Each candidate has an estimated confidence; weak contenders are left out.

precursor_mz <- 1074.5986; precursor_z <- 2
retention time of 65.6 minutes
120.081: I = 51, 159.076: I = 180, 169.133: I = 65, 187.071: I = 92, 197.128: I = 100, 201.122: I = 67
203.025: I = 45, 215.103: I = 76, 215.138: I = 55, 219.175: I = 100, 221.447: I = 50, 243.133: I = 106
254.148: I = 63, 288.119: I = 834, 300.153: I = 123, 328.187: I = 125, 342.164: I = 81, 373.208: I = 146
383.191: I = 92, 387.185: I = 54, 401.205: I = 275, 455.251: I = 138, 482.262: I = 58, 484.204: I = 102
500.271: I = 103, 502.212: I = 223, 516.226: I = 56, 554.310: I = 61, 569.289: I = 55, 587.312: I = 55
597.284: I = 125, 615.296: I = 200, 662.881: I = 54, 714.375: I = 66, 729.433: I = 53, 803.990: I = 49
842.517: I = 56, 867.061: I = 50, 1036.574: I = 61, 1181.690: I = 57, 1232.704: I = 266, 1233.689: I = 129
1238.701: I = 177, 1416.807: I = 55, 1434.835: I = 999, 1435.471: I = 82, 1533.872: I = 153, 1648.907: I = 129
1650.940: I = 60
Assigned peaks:
159.08  b2
169.13  VP-28 internal
187.07  GE internal
197.13  VP internal
215.10  VD internal
215.14  EI-28 internal
243.13  EI internal
254.15  PVG internal
288.12  b3
300.15  y3-18
328.19  IVD internal
373.21  a4
383.19  b4-18
401.21  b4
482.26  b5-18
500.27  b5
597.28  b6-18
615.30  b6
714.38  b7
729.43  y7
842.52  y8
1181.69  y11
1238.70  y12
1416.81  y14-18
1434.84  y14
1533.87  y15
1648.91  y16
Sequence: TGEIVDVPVGPELLGRVVDAL
Assignment confidence: 99%
PTMs: none
Elemental formula: C96H162N24O31
Mass error: -0.5 ppm
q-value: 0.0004
Observed mass: 2147.183 Da
Cleavage: one end was not made by the enzyme
Residues whose order the peaks leave open: T1-G2, P8-V9, P11-L13, G15-L21

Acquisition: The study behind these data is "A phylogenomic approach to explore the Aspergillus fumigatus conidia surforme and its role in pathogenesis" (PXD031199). Sample details: material: conidial surface peptides (trypsin shaving); medium: potato dextrose agar. Enzymatic digestion was performed using trypsin. The measurements were made on Q Exactive HF.